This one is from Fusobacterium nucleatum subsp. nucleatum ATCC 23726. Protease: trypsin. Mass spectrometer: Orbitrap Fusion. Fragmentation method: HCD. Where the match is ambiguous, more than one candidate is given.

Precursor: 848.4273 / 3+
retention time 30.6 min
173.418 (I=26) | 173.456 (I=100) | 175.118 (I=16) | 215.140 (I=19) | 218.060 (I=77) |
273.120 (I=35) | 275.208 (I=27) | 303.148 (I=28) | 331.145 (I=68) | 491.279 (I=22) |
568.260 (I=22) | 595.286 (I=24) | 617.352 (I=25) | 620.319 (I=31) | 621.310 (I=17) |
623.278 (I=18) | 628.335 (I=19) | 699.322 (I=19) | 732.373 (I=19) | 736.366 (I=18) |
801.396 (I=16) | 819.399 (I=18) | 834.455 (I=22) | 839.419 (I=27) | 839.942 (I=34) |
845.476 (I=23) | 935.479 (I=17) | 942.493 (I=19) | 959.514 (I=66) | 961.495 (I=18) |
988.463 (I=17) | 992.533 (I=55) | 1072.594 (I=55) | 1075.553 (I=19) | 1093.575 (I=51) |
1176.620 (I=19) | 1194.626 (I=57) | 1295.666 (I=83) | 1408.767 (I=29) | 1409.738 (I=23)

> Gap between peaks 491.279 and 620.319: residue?
The residue matching the gap of 129.040 is glutamate (E), residue mass 129.043.

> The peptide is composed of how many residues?
24 residues.

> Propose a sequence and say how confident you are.
C(+57.02)GINSALTGNFLTTTGTTIETDKK [0.99]

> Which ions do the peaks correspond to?
215.140	internal-LT
218.060	b2+
273.120	internal-NSA
275.208	y2+
303.148	a3+
331.145	b3+
491.279	y4+
620.319	y5+
699.322	b7-NH3+
834.455	y7+
988.463	b10+
992.533	y9+
1075.553	y10-H2O+
1093.575	y10+
1176.620	y11-H2O+
1194.626	y11+
1295.666	y12+
1408.767	y13+

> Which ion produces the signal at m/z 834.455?
Peak m/z 834.455 -> y7+: the last 7 residues (TIETDKK), charge 1+.

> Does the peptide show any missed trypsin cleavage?
The count is 1, after K23.

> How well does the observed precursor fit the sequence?
By calculation the m/z is 848.4268, which means an error of +0.6 ppm.

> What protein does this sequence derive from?
Biotin synthase (bioB, Q8REU0), residues 328 to 351.